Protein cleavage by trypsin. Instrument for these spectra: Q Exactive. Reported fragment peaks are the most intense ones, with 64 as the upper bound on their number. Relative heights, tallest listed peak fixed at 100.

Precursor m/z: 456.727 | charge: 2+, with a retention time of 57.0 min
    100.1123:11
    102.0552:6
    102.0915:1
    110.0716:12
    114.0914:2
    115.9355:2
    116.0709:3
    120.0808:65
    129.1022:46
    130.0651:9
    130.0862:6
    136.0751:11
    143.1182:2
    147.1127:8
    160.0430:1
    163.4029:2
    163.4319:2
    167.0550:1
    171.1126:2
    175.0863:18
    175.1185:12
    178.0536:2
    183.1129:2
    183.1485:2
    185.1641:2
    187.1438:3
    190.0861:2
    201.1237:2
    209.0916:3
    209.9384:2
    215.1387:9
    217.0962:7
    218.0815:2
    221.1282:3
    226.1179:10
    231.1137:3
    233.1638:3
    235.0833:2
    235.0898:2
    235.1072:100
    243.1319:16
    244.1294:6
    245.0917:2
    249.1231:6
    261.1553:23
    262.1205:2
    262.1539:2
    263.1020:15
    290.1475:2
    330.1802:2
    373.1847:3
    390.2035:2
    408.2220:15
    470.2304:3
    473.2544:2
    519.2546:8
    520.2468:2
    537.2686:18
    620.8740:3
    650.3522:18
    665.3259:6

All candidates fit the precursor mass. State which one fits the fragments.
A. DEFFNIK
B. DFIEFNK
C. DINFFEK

Which one? B, DFIEFNK.

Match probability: 0.99
What each peak is: 102.0552 is Imm-E, 120.0808 is Imm-F, 129.1022 is y1-H2O+, 130.0862 is y1-NH3+, 147.1127 is y1+, 215.1387 is int(IE-CO), 235.1072 is a2+, 243.1319 is int(IE), 244.1294 is y2-NH3+, 245.0917 is b2-H2O+, 261.1553 is y2+, 262.1205 is int(FN), 263.1020 is b2+, 390.2035 is y6-H2O++, 408.2220 is y3+, 519.2546 is y4-H2O+, 520.2468 is y4-NH3+, 537.2686 is y4+, 650.3522 is y5+